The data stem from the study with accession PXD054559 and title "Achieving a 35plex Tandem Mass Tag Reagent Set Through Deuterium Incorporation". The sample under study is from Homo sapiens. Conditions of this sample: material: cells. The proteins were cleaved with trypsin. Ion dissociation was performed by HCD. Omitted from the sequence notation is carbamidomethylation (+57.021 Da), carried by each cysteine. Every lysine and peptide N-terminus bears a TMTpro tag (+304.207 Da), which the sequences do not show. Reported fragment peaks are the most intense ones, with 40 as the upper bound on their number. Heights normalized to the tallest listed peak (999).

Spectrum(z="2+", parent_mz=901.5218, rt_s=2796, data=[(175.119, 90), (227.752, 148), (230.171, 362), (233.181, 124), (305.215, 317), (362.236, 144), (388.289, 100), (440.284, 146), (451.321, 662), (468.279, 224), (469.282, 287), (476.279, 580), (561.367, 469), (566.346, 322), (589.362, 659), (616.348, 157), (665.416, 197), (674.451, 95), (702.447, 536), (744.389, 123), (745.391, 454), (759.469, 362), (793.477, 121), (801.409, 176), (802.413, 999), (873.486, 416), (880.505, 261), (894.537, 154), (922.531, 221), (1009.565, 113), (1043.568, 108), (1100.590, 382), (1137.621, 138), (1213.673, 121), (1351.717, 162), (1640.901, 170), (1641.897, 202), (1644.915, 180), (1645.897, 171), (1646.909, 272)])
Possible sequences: {"GNIIGYSQVDK": 0.99}
Explained intensity: 56%; Bond coverage: 10 of 10; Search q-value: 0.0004; Protein match: Molybdenum cofactor sulfurase (MOCOS, Q96EN8); Protein positions: 399-409; Taxon: Homo sapiens; Precursor neutral mass: 1801.029 Da; Order not shown by the fragments: none
Marked peaks: 305.215: cleaved tag | 362.236: b1 | 451.321: y1 | 476.279: b2 | 561.367: a3 | 566.346: y2 | 589.362: b3 | 665.416: y3 | 674.451: a4 | 702.447: b4 | 759.469: b5 | 793.477: y4 | 880.505: y5 | 894.537: a6 | 922.531: b6 | 1009.565: b7 | 1043.568: y6 | 1100.590: y7 | 1137.621: b8 | 1213.673: y8 | 1351.717: b10